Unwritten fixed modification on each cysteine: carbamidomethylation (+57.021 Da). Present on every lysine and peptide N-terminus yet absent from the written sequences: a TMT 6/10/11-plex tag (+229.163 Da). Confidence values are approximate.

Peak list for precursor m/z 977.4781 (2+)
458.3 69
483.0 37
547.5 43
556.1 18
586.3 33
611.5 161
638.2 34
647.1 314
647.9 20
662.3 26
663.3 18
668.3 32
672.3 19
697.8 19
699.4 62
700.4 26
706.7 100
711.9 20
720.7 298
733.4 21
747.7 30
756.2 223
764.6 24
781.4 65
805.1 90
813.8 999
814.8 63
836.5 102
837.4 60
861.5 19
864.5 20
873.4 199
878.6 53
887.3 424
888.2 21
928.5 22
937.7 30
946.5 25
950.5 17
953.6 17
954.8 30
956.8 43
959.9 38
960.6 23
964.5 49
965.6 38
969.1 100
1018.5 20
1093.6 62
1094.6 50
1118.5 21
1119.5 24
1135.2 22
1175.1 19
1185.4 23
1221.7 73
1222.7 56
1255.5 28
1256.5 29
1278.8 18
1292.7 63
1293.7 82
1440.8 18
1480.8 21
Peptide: IDQLHQEQAFADFY (0.99)
Modifications: only the fixed ones
Precursor error: -2.8 ppm
Cleavages seen: 12 of 13
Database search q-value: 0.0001
From protein: Sorting nexin-2 (Snx2, F7ENB2)
Residues: 374-387
Measured neutral mass: 1952.942 Da
Order not fixed by the main ion series: I1-D2
Interpreted peaks:
* 458.3 = b2
* 586.3 = b3
* 611.5 = b8^2
* 647.1 = b9^2
* 662.3 = y5
* 699.4 = b4
* 700.4 = b4 iso1
* 720.7 = b10^2
* 733.4 = y6
* 756.2 = b11^2
* 813.8 = b12^2
* 836.5 = b5
* 837.4 = b5 iso1
* 887.3 = b13^2
* 946.5 = b6-18
* 964.5 = b6
* 965.6 = b6 iso1
* 1093.6 = b7
* 1094.6 = b7 iso1
* 1118.5 = y9
* 1221.7 = b8
* 1222.7 = b8 iso1
* 1255.5 = y10
* 1292.7 = b9

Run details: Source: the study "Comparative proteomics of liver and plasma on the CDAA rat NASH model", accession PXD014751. Species: Rattus norvegicus. Conditions of this sample: strain: Han Wistar (RjHan:WI); time: 12 weeks on diet; diet: CDAA and CSAA animals mixed in one TMT plex. The sample was digested using trypsin. Setup: Orbitrap Fusion Lumos, CID. Expect fragment mass errors of up to 0.5 m/z.